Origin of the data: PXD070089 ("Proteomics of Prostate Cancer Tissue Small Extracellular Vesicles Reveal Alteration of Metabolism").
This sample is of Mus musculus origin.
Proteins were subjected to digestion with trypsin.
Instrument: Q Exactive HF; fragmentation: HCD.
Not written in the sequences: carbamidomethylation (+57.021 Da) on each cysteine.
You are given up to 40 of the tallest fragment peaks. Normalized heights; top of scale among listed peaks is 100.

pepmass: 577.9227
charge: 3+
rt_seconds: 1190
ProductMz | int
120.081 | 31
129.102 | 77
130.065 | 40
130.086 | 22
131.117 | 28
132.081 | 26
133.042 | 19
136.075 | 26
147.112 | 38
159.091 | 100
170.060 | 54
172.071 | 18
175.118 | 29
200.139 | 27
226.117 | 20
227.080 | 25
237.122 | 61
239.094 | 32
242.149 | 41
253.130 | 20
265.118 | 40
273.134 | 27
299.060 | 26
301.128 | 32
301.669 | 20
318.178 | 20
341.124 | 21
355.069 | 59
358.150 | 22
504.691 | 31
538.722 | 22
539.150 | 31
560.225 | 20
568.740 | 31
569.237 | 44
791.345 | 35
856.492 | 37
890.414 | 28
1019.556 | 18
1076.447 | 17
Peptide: WGNINANGNDHYNN[+0.9840]K (prob. 35%) / WGNINAN[+0.9840]GNDHYNNK (prob. 25%) / WGNINANGN[+0.9840]DHYNNK (prob. 5%)
The peaks do not settle the modification site.
Fragment annotation (first sequence):
159.091 → imm W
129.102 → y1-H2O
147.112 → y1
136.075 → imm Y
130.086 → y1-NH3
538.722 → y9++
358.150 → b3
341.124 → b3-NH3
1076.447 → y9